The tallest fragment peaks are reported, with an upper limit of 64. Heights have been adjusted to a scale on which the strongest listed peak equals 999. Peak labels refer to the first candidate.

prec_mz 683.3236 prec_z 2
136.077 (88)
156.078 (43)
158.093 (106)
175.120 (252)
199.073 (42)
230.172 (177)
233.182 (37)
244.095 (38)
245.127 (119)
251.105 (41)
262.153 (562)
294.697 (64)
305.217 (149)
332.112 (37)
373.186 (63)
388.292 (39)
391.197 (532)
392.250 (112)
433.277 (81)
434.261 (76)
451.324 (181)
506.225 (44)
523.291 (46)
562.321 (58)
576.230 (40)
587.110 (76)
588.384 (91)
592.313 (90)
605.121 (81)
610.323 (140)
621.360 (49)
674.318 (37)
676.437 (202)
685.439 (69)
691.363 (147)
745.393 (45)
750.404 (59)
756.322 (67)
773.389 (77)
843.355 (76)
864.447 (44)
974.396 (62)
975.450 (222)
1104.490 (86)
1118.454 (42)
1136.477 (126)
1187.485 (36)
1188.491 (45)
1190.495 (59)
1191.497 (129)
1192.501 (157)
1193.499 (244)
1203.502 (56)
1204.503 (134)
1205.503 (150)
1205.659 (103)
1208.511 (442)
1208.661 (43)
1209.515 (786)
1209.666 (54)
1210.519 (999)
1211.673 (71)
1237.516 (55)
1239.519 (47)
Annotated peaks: y1 +R = 175.12; y2 +S = 262.15; y3 +E = 391.20; y4 +D = 506.23; y6 +YS = 756.32; y7 +S = 843.36; y8 +M = 974.40; b1 +(tmtpro)-S = 392.25; b2 +M = 523.29; b3 +S = 610.32; b4 +Y = 773.39; b6 +SD = 975.45; b7 +E = 1104.49; y1-NH3 = 158.09; y2-NH3 = 245.13; y3-H2O = 373.19; y5-NH3 = 576.23; b3-H2O = 592.31; a4 = 745.39; precursor-H2O^2+ = 674.32; internal SDE = 332.11; imm Y = 136.08; tag ion = 305.22
Leading candidate: (tmtpro)-SMSYSDESR
P(correct): 0.99
Mods: a TMTpro tag on the N-terminus
Mass error: +9.0 ppm
Explained intensity: 36%
Bonds covered: 8 of 8
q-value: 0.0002
Neutral mass: 1364.633 Da

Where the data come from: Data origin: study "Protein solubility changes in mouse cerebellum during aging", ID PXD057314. The sample analysed here came from Mus musculus. Conditions of this sample: run type: fraction series; material: cerebellum; fraction: 42. Proteolysis: trypsin. MS2 spectra: HCD, acquired on Orbitrap Exploris 480.